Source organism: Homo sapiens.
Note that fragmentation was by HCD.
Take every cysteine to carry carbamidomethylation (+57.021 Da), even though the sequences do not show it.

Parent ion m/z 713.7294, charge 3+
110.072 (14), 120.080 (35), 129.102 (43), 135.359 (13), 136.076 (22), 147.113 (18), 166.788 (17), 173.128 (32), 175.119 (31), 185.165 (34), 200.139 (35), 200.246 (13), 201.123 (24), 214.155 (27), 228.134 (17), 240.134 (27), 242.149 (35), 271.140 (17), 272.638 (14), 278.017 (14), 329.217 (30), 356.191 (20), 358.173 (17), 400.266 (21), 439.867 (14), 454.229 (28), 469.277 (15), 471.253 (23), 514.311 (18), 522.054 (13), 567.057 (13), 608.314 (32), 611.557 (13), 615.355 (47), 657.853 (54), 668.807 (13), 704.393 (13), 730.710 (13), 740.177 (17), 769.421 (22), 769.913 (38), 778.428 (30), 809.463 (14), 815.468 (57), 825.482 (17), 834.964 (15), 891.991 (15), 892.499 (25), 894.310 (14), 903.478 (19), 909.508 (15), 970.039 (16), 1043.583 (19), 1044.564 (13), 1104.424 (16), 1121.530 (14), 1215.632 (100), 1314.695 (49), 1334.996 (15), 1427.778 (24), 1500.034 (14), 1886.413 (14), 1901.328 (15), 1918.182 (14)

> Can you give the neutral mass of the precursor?
The calculation (m/z − 1.00728) × 3 returns 2138.166 Da.

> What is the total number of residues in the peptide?
Number of residues: 20.

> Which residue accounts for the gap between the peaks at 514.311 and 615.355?
The two peaks differ by 101.044; this matches threonine (T), residue mass 101.048.

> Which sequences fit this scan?
LSGVNIQIVGDDLTVTNPKR [99%]

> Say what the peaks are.
y1: 175.119
y3: 400.266
y4: 514.311
y5: 615.355
y7: 815.468
y9: 1043.583
y11: 1215.632
y11++: 608.314
y12: 1314.695
y12++: 657.853
y13: 1427.778
y14++: 778.428
y15++: 834.964
y16++: 891.991
y18++: 970.039
b2: 201.123
b5: 471.253
b8: 825.482
y14-H2O++: 769.421
y14-NH3++: 769.913
b3-H2O: 240.134
b5-NH3: 454.229
a2: 173.128
internal NI-CO: 200.139
internal IQ-CO: 214.155
internal NI: 228.134
internal IQ: 242.149
internal GVN: 271.140
internal NIQ: 356.191
internal SGVN: 358.173
internal NIQI: 469.277
y16++ isotope: 892.499

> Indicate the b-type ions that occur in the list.
b2, b5 and b8.

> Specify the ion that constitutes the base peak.
At m/z 1215.632 the ion is y11, which denotes the last 11 residues (GDDLTVTNPKR), charge 1+.